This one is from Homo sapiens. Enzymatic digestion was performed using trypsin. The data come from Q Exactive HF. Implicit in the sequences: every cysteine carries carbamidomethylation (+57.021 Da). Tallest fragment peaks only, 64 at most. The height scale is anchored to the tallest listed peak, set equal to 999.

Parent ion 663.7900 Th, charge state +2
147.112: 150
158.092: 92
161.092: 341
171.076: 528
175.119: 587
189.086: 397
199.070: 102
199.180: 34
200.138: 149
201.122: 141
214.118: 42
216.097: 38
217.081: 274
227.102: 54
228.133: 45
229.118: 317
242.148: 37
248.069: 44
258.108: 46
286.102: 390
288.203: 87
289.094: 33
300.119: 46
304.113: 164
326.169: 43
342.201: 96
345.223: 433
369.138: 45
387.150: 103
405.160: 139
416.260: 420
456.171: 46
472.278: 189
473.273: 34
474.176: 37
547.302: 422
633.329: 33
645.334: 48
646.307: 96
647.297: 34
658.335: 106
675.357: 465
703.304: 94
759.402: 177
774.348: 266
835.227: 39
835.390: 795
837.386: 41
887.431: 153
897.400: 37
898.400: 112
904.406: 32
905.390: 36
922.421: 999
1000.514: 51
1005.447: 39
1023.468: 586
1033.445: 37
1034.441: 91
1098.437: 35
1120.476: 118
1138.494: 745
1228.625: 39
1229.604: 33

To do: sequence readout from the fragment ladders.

Given a precursor m/z of 663.7900 and a charge of 2+, the neutral mass equals 1325.565 Da.

y ions: C-terminus first, starting mass water plus a proton (19.018):
y1 175.119: +156.101 = R
y2 288.203: +113.084 = L/I
y3 345.223: +57.020 = G
y4 416.260: +71.037 = A
y5 547.302: +131.042 = M
y6 675.357: +128.055 = Q
y7 835.390: +160.033 = C(+57.02)
y8 922.421: +87.031 = S
y9 1023.468: +101.047 = T
y10 1138.494: +115.026 = D
Delta mass, final y ion to intact peptide (MH+): 188.08 = maybe G + M, or S + T; order not shown

Reading the b ions from the N-terminus, with a proton (1.007) as the start:
b2 189.086: +188.079 = maybe G + M, or S + T; order not shown
b3 304.113: +115.027 = D
b4 405.160: +101.047 = T

Partial sequence: <gap 188.079>DTSCQMAGLR. Read L as L or I.

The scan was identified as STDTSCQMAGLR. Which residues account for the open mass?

188.079 Da is ST, whose residues add up to 188.080.
Whole peptide: calculated 1325.570 Da, measured 1325.565.

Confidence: 99%
Marked peaks: 158.092 (y1-NH3), 161.092 (a2), 171.076 (b2-H2O), 175.119 (y1), 189.086 (b2), 199.070 (int. TD-H2O), 217.081 (int. TD), 242.148 (int. AGL), 248.069 (int. SC), 286.102 (b3-H2O), 288.203 (y2), 289.094 (int. CQ), 304.113 (b3), 345.223 (y3), 387.150 (b4-H2O), 405.160 (b4), 416.260 (y4), 547.302 (y5), 658.335 (y6-NH3), 675.357 (y6), 835.390 (y7), 904.406 (y8-H2O), 905.390 (y8-NH3), 922.421 (y8), 1023.468 (y9), 1120.476 (y10-H2O), 1138.494 (y10)